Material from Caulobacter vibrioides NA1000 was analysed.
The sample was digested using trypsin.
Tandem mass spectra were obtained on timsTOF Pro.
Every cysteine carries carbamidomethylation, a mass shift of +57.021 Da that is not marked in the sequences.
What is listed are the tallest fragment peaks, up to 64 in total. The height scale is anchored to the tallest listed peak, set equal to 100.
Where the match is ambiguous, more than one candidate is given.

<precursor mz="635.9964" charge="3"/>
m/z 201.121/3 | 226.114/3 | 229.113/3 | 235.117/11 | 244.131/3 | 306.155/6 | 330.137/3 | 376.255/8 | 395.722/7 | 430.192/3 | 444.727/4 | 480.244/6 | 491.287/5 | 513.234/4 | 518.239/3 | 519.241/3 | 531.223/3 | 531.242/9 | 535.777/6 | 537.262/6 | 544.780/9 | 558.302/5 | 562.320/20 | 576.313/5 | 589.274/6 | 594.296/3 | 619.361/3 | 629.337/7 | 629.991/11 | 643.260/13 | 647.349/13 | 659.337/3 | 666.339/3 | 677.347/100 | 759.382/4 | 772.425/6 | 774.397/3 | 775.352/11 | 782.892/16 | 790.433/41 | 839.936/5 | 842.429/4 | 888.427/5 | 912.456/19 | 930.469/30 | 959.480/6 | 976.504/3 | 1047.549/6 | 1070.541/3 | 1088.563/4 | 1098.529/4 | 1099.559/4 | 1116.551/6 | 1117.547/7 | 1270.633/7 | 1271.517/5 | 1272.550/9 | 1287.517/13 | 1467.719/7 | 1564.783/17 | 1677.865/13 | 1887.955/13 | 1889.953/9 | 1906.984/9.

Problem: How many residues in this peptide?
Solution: Peptide length = 17 residues.

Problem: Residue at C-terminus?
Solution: Residue: lysine (K).

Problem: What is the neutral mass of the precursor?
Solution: 1904.967 Da, i.e. (m/z − 1.00728) × 3.

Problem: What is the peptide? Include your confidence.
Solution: EVLPHAPDAWIDADKTK, probability 99%

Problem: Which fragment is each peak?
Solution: 201.121 a2, 235.117 int(PH), 244.131 int(DK), 306.155 int(PHA), 376.255 y3, 395.722 y7^2+, 430.192 int(DADK), 480.244 y8-NH3^2+, 491.287 y4, 518.239 int(PHAPD), 558.302 b5-H2O, 562.320 y5, 576.313 b5, 589.274 int(PHAPDA), 619.361 a6, 629.337 b6-H2O, 629.991 prec-H2O^3+, 647.349 b6, 659.337 y6-H2O, 677.347 y6, 772.425 y7-H2O, 782.892 y14^2+, 790.433 y7, 912.456 b9-H2O, 930.469 b9, 959.480 y8-NH3, 976.504 y8, 1047.549 y9, 1098.529 b10-H2O, 1116.551 b10, 1117.547 b10 M+1, 1467.719 y13, 1564.783 y14, 1677.865 y15

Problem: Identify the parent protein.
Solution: site-specific DNA-methyltransferase (adenine-specific) (CCNA_00656, A0A0H3C6A9), residues 552 to 568.

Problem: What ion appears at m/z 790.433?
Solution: m/z 790.433: y7, the last 7 residues (IDADKTK), charge 1+.

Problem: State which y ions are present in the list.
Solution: y3, y4, y5, y6, y7, y8, y9, y13, y14 and y15.